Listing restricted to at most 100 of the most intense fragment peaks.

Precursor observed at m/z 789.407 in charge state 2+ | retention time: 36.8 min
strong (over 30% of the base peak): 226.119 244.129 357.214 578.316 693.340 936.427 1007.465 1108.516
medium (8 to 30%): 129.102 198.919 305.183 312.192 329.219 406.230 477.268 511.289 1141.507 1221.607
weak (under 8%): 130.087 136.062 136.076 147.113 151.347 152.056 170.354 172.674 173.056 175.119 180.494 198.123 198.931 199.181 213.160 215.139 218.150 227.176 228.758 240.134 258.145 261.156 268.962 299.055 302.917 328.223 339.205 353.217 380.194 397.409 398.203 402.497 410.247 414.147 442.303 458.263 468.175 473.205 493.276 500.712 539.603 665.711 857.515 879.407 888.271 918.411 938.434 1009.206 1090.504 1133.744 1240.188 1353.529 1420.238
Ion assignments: y1 at 147.113; y2 at 218.150; y3 at 305.183; y4 at 406.230; y5 at 477.268; y6 at 578.316; y7 at 693.340; y9 at 879.407; y10 at 936.427; y11 at 1007.465; y12 at 1108.516; y13 at 1221.607; b3 at 244.129; b4 at 357.214; y1-H2O at 129.102; y1-NH3 at 130.087; y10-H2O at 918.411; y12-H2O at 1090.504; b3-H2O at 226.119; b4-H2O at 339.205; a4 at 329.219; int LI-CO at 199.181; int VL at 213.160; int IT at 215.139; int LI at 227.176; int LIT at 328.223
Peptide candidates:
1. GSVLITAGGEN[Deamidated]TATSAK (very high)
Modifications: deamidation on N11 | Elemental formula: C65H112N18O27 | Calculated monoisotopic mass: 1576.7944 Da | Matched intensity: 75% | Bonds covered: 13 of 16 | From protein: Alpha-mannosidase (FUT82_03790, A0AAE6ISU0) | Stretches of unproven order: G1-V3, G9-E10

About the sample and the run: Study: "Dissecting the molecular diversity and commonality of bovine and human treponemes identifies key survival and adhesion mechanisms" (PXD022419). Experimental condition: organism: Treponema phagedenis; material: cell pellet. Digest: trypsin. Measured on Q Exactive.